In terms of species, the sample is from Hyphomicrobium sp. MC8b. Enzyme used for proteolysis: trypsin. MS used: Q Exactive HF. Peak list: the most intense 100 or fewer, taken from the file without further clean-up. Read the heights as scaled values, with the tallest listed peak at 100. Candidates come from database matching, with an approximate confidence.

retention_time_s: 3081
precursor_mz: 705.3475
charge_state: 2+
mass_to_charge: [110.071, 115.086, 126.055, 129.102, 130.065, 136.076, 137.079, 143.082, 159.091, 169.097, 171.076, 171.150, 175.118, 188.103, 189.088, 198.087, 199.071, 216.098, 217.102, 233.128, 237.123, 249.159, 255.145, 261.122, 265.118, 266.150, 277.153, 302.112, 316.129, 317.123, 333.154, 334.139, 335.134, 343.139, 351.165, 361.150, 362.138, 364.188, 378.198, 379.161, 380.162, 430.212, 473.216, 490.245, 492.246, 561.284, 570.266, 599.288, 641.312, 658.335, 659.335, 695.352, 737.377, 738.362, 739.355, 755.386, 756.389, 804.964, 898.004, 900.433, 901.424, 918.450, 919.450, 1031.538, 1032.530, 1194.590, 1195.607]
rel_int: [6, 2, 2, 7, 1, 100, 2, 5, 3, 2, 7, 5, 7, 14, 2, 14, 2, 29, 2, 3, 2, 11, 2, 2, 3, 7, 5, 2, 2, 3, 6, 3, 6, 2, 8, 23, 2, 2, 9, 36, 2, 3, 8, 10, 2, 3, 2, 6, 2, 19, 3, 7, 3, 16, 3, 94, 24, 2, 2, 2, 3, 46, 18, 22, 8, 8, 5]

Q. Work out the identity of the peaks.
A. 175.118: y_1 | 490.245: y_4 | 561.284: y_5 | 658.335: y_6 | 755.386: y_7 | 378.198: y_7++ | 918.450: y_8 | 1031.538: y_9 | 1194.590: y_10 | 216.098: b_2 | 379.161: b_3 | 492.246: b_4 | 473.216: y_4-NH3 | 641.312: y_6-NH3 | 737.377: y_7-H2O | 738.362: y_7-NH3 | 900.433: y_8-H2O | 901.424: y_8-NH3 | 198.087: b_2-H2O | 199.071: b_2-NH3 | 361.150: b_3-H2O | 362.138: b_3-NH3 | 188.103: a_2 | 351.165: a_3 | 169.097: internal PA | 233.128: internal YP-CO | 237.123: internal TY-CO | 249.159: internal YI-CO | 261.122: internal YP | 265.118: internal TY | 266.150: internal PPA | 277.153: internal YI | 136.076: immonium Y | 137.079: immonium Y 13C | 217.102: b_2 13C | 380.162: b_3 13C | 659.335: y_6 13C | 756.389: y_7 13C | 919.450: y_8 13C

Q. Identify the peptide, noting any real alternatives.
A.
1) NTYIYPPAPSMR, probability 0.99

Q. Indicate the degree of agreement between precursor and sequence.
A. Computed m/z 705.3477, giving -0.3 ppm error.

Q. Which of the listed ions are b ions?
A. b2, b3 and b4.